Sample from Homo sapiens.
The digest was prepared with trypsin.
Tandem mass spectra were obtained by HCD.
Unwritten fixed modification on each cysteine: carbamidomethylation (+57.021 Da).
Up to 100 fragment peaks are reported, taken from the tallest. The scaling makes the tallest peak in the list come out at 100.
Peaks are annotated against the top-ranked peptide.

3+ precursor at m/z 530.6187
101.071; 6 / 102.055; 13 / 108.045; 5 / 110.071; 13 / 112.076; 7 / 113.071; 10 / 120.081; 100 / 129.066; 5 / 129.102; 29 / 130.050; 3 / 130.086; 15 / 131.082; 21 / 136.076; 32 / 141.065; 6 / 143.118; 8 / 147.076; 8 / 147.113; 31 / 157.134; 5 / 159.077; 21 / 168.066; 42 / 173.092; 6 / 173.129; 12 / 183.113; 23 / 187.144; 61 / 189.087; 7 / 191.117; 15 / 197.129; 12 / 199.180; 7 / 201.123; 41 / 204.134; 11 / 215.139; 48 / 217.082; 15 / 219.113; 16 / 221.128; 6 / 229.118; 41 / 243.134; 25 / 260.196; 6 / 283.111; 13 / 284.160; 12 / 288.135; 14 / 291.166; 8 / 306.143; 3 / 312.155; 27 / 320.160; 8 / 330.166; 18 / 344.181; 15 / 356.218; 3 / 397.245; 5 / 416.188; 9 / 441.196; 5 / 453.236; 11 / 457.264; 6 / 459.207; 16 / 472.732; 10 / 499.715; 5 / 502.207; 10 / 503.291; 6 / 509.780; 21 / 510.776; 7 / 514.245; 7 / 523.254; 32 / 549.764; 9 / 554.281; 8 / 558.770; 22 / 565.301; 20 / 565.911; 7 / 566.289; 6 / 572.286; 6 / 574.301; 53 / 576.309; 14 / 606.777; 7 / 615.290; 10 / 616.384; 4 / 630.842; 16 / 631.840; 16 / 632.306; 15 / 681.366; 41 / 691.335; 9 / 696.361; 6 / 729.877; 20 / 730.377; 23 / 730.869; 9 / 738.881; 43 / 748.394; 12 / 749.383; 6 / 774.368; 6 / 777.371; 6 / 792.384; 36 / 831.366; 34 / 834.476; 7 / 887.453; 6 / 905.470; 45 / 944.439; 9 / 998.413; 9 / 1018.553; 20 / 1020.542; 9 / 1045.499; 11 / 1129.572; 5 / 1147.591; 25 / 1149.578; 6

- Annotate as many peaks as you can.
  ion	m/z
y1	147.113
y2	204.134
y3	291.166
y5	576.309
y6	691.335
y7	792.384
y8	905.470
y8++	453.236
y9	1018.553
y9++	509.780
y10	1147.591
y10++	574.301
y11++	630.842
y12++	681.366
y13++	738.881
b2	229.118
b3	330.166
y1-H2O	129.102
y1-NH3	130.086
y7-H2O	774.368
y8-H2O	887.453
y10-H2O++	565.301
y13-H2O++	729.877
b3-H2O	312.155
b5-H2O	554.281
a2	201.123
int TIE	344.181
int IEI	356.218
int TIEI	457.264
int DTIE	459.207
imm E	102.055
y13-H2O++ 13C	730.377

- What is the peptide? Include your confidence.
    IDTIEIITDRQ(+0.98)SGK: 0.99